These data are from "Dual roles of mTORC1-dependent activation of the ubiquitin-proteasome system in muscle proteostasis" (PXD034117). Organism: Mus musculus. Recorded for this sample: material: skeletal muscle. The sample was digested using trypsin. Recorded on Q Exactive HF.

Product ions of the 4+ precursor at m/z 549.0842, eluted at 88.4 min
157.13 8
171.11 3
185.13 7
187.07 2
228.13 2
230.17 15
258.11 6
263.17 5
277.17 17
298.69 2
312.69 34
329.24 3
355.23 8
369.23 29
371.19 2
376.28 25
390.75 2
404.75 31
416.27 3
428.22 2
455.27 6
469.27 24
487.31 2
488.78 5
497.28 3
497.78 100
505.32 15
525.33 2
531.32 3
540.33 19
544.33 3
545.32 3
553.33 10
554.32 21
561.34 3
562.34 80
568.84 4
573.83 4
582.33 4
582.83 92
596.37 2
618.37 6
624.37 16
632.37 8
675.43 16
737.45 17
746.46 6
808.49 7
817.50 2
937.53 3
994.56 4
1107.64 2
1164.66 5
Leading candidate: [+229.1629]-FEVLVIRLRDSM[+15.9949]IK[+229.1629] - 45%; alternatively [+229.1629]-IAGSLPRFK[+229.1629]DGSEK[+229.1629] as its M+1 isotope - 5%; alternatively other - 50%
Annotation (top candidate):
157.13 8 unknown
171.11 3 unknown
185.13 7 unknown
187.07 2 unknown
228.13 2 unknown
230.17 15 intact tag
258.11 6 unknown
263.17 5 unknown
277.17 17 unknown
298.69 2 unknown
312.69 34 unknown
329.24 3 unknown
355.23 8 unknown
369.23 29 unknown
371.19 2 unknown
376.28 25 y1
390.75 2 unknown
404.75 31 unknown
416.27 3 unknown
428.22 2 unknown
455.27 6 unknown
469.27 24 unknown
487.31 2 unknown
488.78 5 y6-H2O²⁺
497.28 3 unknown
497.78 100 y6²⁺
505.32 15 unknown
525.33 2 unknown
531.32 3 unknown
540.33 19 unknown
544.33 3 unknown
545.32 3 y7-H2O²⁺
553.33 10 unknown
554.32 21 y7²⁺
561.34 3 unknown
562.34 80 unknown
568.84 4 unknown
573.83 4 unknown
582.33 4 unknown
582.83 92 unknown
596.37 2 unknown
618.37 6 unknown
624.37 16 unknown
632.37 8 y8²⁺
675.43 16 unknown
737.45 17 unknown
746.46 6 unknown
808.49 7 unknown
817.50 2 b5
937.53 3 unknown
994.56 4 y6
1107.64 2 y7
1164.66 5 unknown